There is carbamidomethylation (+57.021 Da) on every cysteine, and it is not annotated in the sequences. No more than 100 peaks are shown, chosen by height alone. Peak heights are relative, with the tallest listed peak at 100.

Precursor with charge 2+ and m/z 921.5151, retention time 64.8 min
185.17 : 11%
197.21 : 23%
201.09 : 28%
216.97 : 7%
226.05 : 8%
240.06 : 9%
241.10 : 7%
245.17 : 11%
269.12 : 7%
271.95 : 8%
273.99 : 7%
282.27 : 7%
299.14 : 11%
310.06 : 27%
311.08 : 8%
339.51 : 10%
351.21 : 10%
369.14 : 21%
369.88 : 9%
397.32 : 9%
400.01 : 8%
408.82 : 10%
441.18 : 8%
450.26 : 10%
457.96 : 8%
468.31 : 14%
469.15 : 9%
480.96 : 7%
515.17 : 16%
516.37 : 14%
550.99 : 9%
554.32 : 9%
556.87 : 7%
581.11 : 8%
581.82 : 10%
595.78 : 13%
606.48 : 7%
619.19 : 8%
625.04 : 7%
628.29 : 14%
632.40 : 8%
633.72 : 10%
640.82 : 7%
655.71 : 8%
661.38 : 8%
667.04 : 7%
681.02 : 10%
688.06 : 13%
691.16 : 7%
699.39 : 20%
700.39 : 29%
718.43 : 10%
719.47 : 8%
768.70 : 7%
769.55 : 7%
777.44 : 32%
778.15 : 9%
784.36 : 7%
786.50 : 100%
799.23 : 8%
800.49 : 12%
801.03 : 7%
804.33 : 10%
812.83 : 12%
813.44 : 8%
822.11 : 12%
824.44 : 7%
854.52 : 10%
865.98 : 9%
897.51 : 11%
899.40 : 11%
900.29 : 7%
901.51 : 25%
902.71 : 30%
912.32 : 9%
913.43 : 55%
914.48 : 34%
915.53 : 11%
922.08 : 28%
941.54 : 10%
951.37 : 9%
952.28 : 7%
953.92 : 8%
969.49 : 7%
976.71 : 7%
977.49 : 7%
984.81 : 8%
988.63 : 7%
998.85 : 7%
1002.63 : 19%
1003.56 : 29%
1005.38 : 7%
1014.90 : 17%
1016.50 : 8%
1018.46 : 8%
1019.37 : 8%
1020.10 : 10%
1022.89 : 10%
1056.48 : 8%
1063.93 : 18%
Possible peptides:
#1 SLAPVLGTTTTTPSPSAIK, probability 0.99
Modified residues: none | Calculated monoisotopic mass: 1841.0146 Da | Precursor error: +0.6 ppm | Intensity explained: 15% | Taxon: Mus musculus | Cleavage: one end was not made by the enzyme | Residues the ladder does not order: S1-L2, A3-P4, L6-T9, P13-S14, P15-K19
Fragment ions:
201.09,b2+
351.21,b4-H2O+
369.14,b4+
450.26,b5-H2O+
468.31,b5+
515.17,y5+
688.06,y14++
699.39,y7+
800.49,y8+
901.51,y9+
941.54,b10+
1002.63,y10+

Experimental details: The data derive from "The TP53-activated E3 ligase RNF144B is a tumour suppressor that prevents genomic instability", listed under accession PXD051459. The sample derives from Mus musculus. The study asks which proteins the TP53 target E3 ubiquitin ligase RNF144B controls during suppression of transformation. Oncogene-expressing (E1A and HRas G12V) mouse embryonic fibroblasts carrying a control shRNA against Renilla luciferase or an shRNA against Rnf144b were compared by label-free steady-state proteomics in three biological replicates each. Recorded for this sample: material: oncogene-expressing (E1A, HRas G12V) mouse embryonic fibroblasts; genotype: control shRNA (Renilla); medium: DMEM with 10% FBS. Digest: trypsin. MS2 spectra: HCD, acquired on Orbitrap Eclipse. Expect fragment mass errors of up to 0.5 m/z.